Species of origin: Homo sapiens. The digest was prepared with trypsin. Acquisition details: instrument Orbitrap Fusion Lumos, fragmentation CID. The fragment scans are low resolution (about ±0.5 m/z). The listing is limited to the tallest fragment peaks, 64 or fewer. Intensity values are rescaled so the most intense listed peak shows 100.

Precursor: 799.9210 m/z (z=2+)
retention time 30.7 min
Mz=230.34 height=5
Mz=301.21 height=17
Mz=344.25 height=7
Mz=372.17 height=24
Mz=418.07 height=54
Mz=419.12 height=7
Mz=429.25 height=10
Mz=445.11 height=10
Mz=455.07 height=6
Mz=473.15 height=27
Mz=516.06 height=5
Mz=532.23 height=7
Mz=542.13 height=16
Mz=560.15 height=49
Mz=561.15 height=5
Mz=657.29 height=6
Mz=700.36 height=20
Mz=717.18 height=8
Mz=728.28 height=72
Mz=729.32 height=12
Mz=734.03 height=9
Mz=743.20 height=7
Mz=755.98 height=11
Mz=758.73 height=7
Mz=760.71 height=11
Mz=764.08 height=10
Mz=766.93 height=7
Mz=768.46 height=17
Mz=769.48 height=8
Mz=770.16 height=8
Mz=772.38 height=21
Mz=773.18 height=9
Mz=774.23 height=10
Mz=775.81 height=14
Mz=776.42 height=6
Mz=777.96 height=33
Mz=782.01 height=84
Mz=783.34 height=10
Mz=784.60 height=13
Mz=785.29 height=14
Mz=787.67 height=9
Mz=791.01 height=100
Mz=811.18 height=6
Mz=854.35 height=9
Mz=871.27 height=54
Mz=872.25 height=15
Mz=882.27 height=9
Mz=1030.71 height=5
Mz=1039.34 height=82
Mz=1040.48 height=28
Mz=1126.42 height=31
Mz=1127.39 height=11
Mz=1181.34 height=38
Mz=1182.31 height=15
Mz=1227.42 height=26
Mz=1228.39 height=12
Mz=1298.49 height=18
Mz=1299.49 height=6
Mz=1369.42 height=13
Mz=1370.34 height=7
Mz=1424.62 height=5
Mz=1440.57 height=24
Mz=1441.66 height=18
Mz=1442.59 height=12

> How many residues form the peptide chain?
15 residues in total.

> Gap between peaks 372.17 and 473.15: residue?
Measured gap 100.98 versus residue mass 101.05: a match to threonine (T).

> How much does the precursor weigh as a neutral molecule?
1597.827 Da, i.e. (m/z − 1.00728) × 2.

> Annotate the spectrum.
418.07	y4
717.18	y7 +PSD
774.23	y8 +G
871.27	y9 +P
1039.34	y11 +PA
1126.42	y12 +S
1227.42	y13 +T
1298.49	y14 +A
301.21	b1 +[+229.1629]-A
372.17	b2 +A
473.15	b3 +T
560.15	b4 +S
657.29	b5 +P
728.28	b6 +A
882.27	b8 +PG
1181.34	b11 +PSD
1424.62	b14 +ATA
516.06	y5-17
455.07	b3-18
542.13	b4-18
344.25	a2
445.11	a3
532.23	a4
700.36	a6
854.35	a8 or y9-17
791.01	prec-18^2
419.12	y4 iso1
561.15	b4 iso1
729.32	b6 iso1
872.25	y9 iso1
1040.48	y11 iso1
1127.39	y12 iso1
1182.31	b11 iso1
1228.39	y13 iso1
1299.49	y14 iso1

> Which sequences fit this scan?
[+229.1629]-AATSPAPGPSDATAR, probability 0.99

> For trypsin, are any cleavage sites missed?
No, none.

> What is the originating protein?
Zinc finger CCCH domain-containing protein 3 (ZC3H3, Q8IXZ2), residues 807 to 821.

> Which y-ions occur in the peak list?
y4, y7, y8, y9, y11, y12, y13 and y14.

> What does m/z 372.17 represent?
The signal at m/z 372.17 is annotated b2: the first 2 residues (AA), charge 1+.